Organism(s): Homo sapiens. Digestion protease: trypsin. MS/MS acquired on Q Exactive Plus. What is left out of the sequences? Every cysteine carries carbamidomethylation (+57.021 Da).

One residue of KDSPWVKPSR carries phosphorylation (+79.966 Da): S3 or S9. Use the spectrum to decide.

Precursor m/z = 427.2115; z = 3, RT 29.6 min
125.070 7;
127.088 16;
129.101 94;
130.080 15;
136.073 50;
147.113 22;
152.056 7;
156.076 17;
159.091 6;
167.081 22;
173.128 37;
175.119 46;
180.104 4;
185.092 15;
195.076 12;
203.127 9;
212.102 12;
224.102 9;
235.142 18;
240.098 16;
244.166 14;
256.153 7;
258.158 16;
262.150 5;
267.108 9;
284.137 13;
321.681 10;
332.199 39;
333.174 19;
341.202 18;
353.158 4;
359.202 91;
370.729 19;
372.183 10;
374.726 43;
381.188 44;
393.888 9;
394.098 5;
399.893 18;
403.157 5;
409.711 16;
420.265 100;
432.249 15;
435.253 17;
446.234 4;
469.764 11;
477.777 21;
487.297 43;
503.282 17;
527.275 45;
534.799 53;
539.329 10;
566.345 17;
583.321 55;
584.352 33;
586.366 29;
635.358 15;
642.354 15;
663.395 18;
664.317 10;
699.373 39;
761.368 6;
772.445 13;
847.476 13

There is a fit between y3 at 359.202, y4 at 487.297 and y5 at 586.366 and S3, and none between y3 at 359.202, y4 at 487.297 and y5 at 586.366 and S9. It sits on S3: KDS[Phospho]PWVKPSR.

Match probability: 99%
Peak labels: 175.12: y1 | 262.15: y2 | 359.20: y3 | 180.10: y3++ | 487.30: y4 | 586.37: y5 | 772.45: y6 | 435.25: y7++ | 469.76: y8-H3PO4++ | 527.28: y9-H3PO4++ | 394.10: b3-NH3 | 159.09: immonium W